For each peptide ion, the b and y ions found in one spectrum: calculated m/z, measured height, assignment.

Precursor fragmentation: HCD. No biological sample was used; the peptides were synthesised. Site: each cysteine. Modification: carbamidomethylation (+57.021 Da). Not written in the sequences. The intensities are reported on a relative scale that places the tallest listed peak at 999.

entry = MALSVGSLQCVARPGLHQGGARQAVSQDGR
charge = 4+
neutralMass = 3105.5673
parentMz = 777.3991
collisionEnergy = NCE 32
No.,Ion m/z,Relative,assignment
1,175.1190,27,y1
2,203.0849,332,b2
3,232.1404,279,y2
4,316.1689,112,b3
5,403.2010,64,b4
6,502.2694,9,b5
7,601.3052,11,y12^2
8,630.6649,14,y18^3
9,654.3439,24,y19^3
10,665.3345,9,y13^2
11,687.3550,16,b13^2
12,687.3668,16,y20^3
13,732.3635,9,y7
14,733.8640,13,y14^2
15,740.7103,62,y21^3
16,783.3965,106,y22^3
17,821.0912,73,y23^3
18,850.1019,148,y24^3
19,860.4221,18,y8
20,867.4431,79,y17^2
21,869.1090,999,y25^3
22,902.1318,377,y26^3
23,931.1425,619,y27^3
24,968.8372,217,y28^3
25,992.5162,95,y29^3
26,1188.1128,69,b23^2

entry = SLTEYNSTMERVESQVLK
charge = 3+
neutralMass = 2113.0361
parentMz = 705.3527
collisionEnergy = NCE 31
No.,Ion m/z,Relative,assignment
1,147.1128,198,y1
2,201.1234,406,b2
3,260.1969,230,y2
4,302.1711,116,b3
5,359.2653,85,y3
6,544.3090,16,y9^2
7,574.3559,78,y5
8,609.8292,19,y10^2
9,660.3530,80,y11^2
10,703.3985,18,y6
11,703.8690,186,y12^2
12,760.8905,417,y13^2
13,842.4222,948,y14^2
14,906.9435,435,y15^2
15,957.4673,999,y16^2

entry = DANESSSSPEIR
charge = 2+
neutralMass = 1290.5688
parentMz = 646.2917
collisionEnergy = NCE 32
No.,Ion m/z,Relative,assignment
1,175.1190,122,y1
2,187.0713,213,b2
3,288.2030,203,y2
4,301.1143,214,b3
5,417.2456,24,y3
6,430.1569,168,b4
7,514.2984,410,y4
8,517.1889,32,b5
9,553.2596,10,y10^2
10,601.3304,273,y5
11,604.2209,9,b6
12,688.3624,422,y6
13,775.3945,673,y7
14,862.4265,999,y8
15,991.4691,257,y9
16,1105.5120,54,y10

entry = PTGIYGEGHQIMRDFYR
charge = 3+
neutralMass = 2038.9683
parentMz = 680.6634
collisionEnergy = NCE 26
No.,Ion m/z,Relative,assignment
1,175.1190,56,y1
2,199.1077,192,b2
3,256.1292,159,b3
4,369.2133,183,b4
5,485.2507,45,y3
6,532.2766,67,b5
7,661.8248,162,y10^2
8,726.3461,51,y11^2
9,754.8568,430,y12^2
10,836.3884,999,y13^2
11,892.9305,57,y14^2
12,921.4412,993,y15^2
13,971.9651,524,y16^2

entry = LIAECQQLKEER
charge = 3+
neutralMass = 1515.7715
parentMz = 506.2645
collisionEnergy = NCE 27
No.,Ion m/z,Relative,assignment
1,175.1190,20,y1
2,227.1754,86,b2
3,281.1532,1,y4^2
4,298.2125,8,b3
5,304.1616,16,y2
6,401.7245,1,y6^2
7,427.2551,2,b4
8,433.2041,18,y3
9,465.7538,4,y7^2
10,545.7691,94,y8^2
11,561.2991,20,y4
12,610.2904,78,y9^2
13,645.8090,999,y10^2
14,674.3832,15,y5
15,702.3510,102,y11^2
16,715.3444,1,b6
17,802.4418,11,y6
18,930.5003,10,y7
19,1090.5310,8,y8